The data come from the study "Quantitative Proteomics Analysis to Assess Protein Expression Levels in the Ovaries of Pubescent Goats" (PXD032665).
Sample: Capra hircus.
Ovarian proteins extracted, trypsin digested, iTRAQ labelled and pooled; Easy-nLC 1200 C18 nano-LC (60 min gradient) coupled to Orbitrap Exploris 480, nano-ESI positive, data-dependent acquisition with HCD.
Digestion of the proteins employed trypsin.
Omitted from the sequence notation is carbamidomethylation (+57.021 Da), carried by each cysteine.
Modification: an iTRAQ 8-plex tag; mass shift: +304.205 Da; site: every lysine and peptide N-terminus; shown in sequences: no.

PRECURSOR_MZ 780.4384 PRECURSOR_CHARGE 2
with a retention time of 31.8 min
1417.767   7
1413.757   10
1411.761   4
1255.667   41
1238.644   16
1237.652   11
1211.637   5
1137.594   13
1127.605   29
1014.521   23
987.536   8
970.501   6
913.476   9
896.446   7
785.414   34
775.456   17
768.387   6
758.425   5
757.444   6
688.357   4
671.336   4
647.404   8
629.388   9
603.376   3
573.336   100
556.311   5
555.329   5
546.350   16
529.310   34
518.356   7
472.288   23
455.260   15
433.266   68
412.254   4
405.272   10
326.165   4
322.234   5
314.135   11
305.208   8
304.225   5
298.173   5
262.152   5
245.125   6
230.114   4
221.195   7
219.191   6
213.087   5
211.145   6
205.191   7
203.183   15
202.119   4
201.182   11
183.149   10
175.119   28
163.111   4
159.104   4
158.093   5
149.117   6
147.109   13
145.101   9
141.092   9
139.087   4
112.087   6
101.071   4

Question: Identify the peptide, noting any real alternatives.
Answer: QLTQPDTPISR
Certainty: 0.99

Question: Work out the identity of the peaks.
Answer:
* 101.071 = imm(Q)
* 112.087 = imm(R-NH3)
* 158.093 = y1-NH3
* 175.119 = y1
* 183.149 = int(PI-CO)
* 202.119 = int(TQ-CO)
* 211.145 = int(PI)
* 213.087 = int(PD)
* 230.114 = int(TQ)
* 245.125 = y2-NH3
* 262.152 = y2
* 298.173 = int(PIS)
* 314.135 = int(PDT)
* 405.272 = a1
* 433.266 = b1
* 455.260 = y4-NH3
* 472.288 = y4
* 518.356 = a2
* 546.350 = b2
* 555.329 = y5-H2O
* 556.311 = y5-NH3
* 573.336 = y5
* 629.388 = b3-H2O
* 647.404 = b3
* 671.336 = y6-NH3
* 688.357 = y6
* 757.444 = b4-H2O
* 758.425 = b4-NH3
* 768.387 = y7-NH3
* 775.456 = b4
* 785.414 = y7
* 896.446 = y8-NH3
* 913.476 = y8
* 970.501 = b6-NH3
* 987.536 = b6
* 1014.521 = y9
* 1127.605 = y10

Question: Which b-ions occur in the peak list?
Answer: b1, b2, b3, b4 and b6.

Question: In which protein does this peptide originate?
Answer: Drebrin-like protein (A0A8C2P8T3), residues 286 to 296 (other genes whose proteins hold it: 7).